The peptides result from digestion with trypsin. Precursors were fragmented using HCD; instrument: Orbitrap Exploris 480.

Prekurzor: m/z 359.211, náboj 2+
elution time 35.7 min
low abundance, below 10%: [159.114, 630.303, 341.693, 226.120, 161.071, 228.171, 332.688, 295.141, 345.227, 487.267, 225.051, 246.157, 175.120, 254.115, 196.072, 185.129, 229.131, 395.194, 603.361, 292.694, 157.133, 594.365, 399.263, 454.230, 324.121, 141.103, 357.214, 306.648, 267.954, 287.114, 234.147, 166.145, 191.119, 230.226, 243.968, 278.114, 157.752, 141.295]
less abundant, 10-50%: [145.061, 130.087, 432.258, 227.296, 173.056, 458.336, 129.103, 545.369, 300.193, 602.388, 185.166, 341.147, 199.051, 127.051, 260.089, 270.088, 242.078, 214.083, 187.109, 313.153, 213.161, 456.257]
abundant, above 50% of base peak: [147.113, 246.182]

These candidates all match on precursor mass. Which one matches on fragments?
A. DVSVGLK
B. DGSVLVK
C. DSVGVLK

Best fit: B

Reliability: 98%
Fragment annotation:
mz,ion
129.103,y1-H2O
130.087,y1-NH3
145.061,a2
147.113,y1
159.114,internal-SV-CO
173.056,b2
185.166,internal-VL-CO
187.109,internal-SV
213.161,internal-VL
228.171,y2-H2O
242.078,b3-H2O
246.182,y2
260.089,b3
292.694,y6-H2O 2+
300.193,internal-SVL
341.147,b4-H2O
357.214,internal-GSVL
399.263,internal-SVLV
454.230,b5-H2O
458.336,y4
545.369,y5
602.388,y6